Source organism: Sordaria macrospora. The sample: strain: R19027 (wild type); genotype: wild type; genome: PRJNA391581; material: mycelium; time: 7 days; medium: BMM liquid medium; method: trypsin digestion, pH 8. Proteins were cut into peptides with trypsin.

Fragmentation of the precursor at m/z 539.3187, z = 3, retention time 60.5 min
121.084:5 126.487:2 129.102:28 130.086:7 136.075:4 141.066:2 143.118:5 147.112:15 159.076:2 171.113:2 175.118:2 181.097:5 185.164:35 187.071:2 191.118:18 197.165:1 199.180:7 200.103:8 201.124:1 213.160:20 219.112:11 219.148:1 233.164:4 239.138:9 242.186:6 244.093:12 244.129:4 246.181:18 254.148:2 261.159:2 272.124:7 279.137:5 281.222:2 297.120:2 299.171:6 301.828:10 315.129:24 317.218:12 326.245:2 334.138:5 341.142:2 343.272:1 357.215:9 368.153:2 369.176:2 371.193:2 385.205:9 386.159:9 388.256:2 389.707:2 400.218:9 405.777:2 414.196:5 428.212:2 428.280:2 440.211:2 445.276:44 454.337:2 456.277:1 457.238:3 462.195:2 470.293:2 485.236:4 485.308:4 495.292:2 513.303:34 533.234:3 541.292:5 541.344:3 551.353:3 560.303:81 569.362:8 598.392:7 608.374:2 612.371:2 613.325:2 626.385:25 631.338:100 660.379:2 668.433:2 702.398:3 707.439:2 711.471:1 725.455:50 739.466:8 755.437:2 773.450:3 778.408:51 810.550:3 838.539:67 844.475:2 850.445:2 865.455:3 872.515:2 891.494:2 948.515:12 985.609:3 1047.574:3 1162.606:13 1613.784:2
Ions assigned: 631.338 [y7], 560.303 [y6], 838.539 [b8], 778.408 [y8], 725.455 [b7], 445.276 [y5], 185.164 [a2], 129.102 [y1-H2O], 315.129 [internal ADGA], 213.160 [b2], 191.118 [internal FA-CO], 246.181 [y2], 147.112 [y1], 1162.606 [y12], 948.515 [y10], 244.093 [internal ADG], 317.218 [y3], 219.112 [internal FA], 385.205 [internal DVGL], 357.215 [internal LKD], 400.218 [internal KDVG], 569.362 [b5], 200.103 [internal GAA], 272.124 [internal DVG], 130.086 [y1-NH3], 242.186 [internal LK], 299.171 [internal GAAV], 143.118 [internal GL-CO], 334.138 [internal FAD], 244.129 [internal KD], 233.164 [internal LF-CO], 985.609 [b9], 702.398 [y14²⁺], 1047.574 [y11], 551.353 [b5-H2O], 187.071 [internal AD], 388.256 [y4], 261.159 [internal LF], 389.707 [y8²⁺], 159.076 [internal AD-CO], 668.433 [b6], 470.293 [internal LLKD], 326.245 [b3], 613.325 [y7-H2O], 707.439 [b7-H2O], 171.113 [internal GL], 454.337 [b4], 891.494 [y9]
Peptide: VLLKDVGLFADGAAVK (very strong, 99%)
Modified residues: none; Molecular formula: C75H126N18O21; Monoisotopic mass: 1614.9345 Da; Matched intensity: 77%; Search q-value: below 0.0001; Protein match: Threonine dehydratase (SMACR_07383, A0A8S8ZL54); Position in protein: 334-349; Neutral mass: 1614.934 Da